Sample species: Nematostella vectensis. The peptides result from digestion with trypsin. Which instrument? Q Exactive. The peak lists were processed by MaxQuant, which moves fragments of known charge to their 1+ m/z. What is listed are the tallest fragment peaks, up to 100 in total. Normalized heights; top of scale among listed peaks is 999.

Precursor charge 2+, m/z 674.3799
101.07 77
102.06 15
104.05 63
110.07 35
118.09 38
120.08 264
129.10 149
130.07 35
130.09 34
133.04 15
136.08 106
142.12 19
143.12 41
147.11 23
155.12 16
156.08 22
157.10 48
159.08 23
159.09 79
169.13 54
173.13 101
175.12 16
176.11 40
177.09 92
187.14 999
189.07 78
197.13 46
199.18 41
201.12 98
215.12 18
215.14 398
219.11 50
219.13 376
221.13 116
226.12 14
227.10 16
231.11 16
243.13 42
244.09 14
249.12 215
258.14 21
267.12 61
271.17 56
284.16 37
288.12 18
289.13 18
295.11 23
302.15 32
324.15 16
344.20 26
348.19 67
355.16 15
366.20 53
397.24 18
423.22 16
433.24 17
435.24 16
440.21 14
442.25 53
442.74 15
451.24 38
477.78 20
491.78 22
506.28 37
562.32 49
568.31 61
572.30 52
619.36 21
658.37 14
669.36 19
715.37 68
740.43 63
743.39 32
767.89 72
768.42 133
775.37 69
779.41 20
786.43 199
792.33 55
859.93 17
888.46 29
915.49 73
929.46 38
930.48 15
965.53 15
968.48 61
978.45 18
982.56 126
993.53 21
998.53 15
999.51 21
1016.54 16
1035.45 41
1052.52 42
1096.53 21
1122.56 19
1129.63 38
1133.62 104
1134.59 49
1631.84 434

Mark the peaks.
ion	m/z
imm(Q)	101.07
y1	118.09
imm(F)	120.08
a2	187.14
b2-H2O	197.13
y2-H2O	201.12
b2	215.14
y2	219.13
internal FT-CO	221.13
internal QP	226.12
internal FT-H2O	231.11
internal DQ	244.09
internal FT	249.12
b3-H2O	284.16
internal PVF	344.20
y3-H2O	348.19
y3	366.20
b4-H2O	397.24
b8-H2O²⁺	433.24
internal DQPV	440.21
b8²⁺	442.25
b9²⁺	491.78
y5	562.32
b6	658.37
b7	786.43
y8-H2O	915.49
b9-NH3	965.53
b9	982.56
b10	1129.63
y10	1133.62

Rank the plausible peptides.
TISIKDQPVFTV
Probability: 99%

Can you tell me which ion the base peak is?
Peak m/z 187.14 -> a2: the first 2 residues (TI), charge 1+, minus CO.

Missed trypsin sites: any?
Yes: after K5 (1 in all).